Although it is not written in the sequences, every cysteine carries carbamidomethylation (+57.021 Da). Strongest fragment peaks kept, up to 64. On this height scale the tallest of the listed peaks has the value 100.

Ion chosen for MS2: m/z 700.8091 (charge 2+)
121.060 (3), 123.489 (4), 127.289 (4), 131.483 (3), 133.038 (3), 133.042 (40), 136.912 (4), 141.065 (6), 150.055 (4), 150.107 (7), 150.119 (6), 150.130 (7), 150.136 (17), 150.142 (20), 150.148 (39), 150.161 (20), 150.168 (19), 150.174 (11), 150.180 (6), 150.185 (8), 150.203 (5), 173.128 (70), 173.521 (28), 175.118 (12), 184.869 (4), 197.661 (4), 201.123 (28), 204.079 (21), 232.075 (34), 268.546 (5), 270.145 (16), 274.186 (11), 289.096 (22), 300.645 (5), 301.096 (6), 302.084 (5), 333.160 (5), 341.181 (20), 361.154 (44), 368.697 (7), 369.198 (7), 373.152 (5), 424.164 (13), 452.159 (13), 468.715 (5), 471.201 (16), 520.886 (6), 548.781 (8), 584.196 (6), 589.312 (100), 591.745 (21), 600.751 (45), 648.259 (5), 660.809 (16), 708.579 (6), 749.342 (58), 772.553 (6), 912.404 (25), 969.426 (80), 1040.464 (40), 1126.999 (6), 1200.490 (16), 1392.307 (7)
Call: SICAGYCPSMVR [99%]
Calculated mass: 1399.6047 Da
Precursor mass error: -0.7 ppm
Matched intensity: 64%
Bond coverage: 8 of 11
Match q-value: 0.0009
From protein: Lutropin/choriogonadotropin subunit beta (LHB, P08751)
Position in protein: 52-63
Organism: Equus caballus
Neutral mass: 1399.604 Da
Residues the ladder does not order: S1-I2, P8-M10
Interpreted peaks:
y1: 175.12
y2: 274.19
y5: 589.31
y6: 749.34
y7: 912.40
y8: 969.43
y9: 1040.46
y10: 1200.49
y10++: 600.75
b2: 201.12
b3: 361.15
y10-H2O++: 591.75
b5-H2O: 471.20
a2: 173.13
a3: 333.16
internal CA-CO: 204.08
internal CA: 232.08
internal CAG: 289.10
internal CAGY: 452.16
Imm-C(cam): 133.04

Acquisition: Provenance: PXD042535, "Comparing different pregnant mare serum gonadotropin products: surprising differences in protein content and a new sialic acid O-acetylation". The sample was obtained from Equus caballus. The sample: material: pregnant mare serum gonadotropin product; product: company C. Protein digestion was performed with trypsin. The instrument used was Q Exactive.